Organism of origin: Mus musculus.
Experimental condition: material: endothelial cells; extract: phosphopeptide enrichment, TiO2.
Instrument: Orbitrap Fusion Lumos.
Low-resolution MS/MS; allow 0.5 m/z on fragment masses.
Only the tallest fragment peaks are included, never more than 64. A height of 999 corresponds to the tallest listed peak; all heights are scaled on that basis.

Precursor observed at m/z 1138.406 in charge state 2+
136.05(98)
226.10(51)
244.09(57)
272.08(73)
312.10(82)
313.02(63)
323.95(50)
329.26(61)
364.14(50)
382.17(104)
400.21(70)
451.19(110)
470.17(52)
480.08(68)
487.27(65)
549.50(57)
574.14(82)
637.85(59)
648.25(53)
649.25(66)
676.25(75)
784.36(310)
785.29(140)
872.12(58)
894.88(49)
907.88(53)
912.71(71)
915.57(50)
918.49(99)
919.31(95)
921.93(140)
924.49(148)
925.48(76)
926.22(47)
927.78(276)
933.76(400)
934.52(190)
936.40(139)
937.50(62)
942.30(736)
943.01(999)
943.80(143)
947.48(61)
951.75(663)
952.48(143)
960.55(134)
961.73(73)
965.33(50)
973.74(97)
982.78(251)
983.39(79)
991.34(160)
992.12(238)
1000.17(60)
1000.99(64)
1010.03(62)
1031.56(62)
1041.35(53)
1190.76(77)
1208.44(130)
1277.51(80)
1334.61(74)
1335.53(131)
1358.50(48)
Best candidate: SRS(+79.97)S(+79.97)S(+79.97)VGS(+79.97)SSSYPISSAGPR
Est. probability: 0.35
Alternatives: S(+79.97)RSS(+79.97)S(+79.97)VGS(+79.97)SSSYPISSAGPR, 0.25; S(+79.97)RS(+79.97)SS(+79.97)VGS(+79.97)SSSYPISSAGPR, 0.10; S(+79.97)RSS(+79.97)S(+79.97)VGSSSS(+79.97)YPISSAGPR, 0.05
Positional isomers that this scan does not fully resolve.
Neutral mass: 2274.797 Da
Peak assignments, taking the likeliest candidate: 272.08 -> y2+ | 329.26 -> y3+ | 400.21 -> y4+ | 487.27 -> y5+ | 574.14 -> y6+ | 784.36 -> y8+ | 947.48 -> y9+ | 1208.44 -> y12+ | 933.76 -> y17++ | 244.09 -> b2+ | 312.10 -> y3-NH3+ | 382.17 -> y4-H2O+ | 470.17 -> y5-NH3+ | 1277.51 -> y13-H3PO4+ | 1358.50 -> y13-NH3+ | 1334.61 -> y14-H3PO4+ | 924.49 -> y17-H2O++ | 226.10 -> b2-H2O+ | 480.08 -> b4-H3PO4+ | 136.05 -> Imm-Y | 785.29 -> y8+ isotope